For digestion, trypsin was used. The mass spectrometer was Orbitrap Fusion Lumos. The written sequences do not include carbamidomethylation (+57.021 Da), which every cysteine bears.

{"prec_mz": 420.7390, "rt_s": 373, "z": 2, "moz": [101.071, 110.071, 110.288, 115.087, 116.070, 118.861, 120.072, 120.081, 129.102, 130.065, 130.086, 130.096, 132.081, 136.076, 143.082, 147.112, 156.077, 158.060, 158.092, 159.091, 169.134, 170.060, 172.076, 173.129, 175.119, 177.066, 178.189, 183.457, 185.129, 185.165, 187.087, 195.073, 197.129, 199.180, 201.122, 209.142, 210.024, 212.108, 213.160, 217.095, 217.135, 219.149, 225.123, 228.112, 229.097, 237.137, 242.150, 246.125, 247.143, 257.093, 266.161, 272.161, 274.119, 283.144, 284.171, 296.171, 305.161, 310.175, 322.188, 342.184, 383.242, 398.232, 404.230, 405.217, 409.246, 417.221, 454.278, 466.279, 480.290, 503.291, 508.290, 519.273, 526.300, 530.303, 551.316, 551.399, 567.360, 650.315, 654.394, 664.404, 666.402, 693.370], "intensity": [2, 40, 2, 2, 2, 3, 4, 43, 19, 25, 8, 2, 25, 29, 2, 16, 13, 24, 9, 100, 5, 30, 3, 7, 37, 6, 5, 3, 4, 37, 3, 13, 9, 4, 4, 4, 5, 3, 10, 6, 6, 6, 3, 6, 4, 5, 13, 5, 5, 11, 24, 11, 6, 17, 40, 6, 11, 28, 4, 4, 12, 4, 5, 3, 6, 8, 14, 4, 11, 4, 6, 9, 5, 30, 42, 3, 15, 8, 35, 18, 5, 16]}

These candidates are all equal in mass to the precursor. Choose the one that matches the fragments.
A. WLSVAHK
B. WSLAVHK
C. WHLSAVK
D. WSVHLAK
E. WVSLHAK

B, namely WSLAVHK. Matches (b and y ions) = 4 for A, 7 for B, 2 for C, 4 for D and 2 for E.

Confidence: 99%
Ion assignments: imm. W (159.091), imm. H (110.071), y2 (284.171), y6 (654.394), y2-H2O (266.161), y1-H2O (129.102), y1 (147.112), y5 (567.360), y4 (454.278), y3 (383.242), SLA internal (272.161), y1-NH3 (130.086), b2 (274.119), a2 (246.125)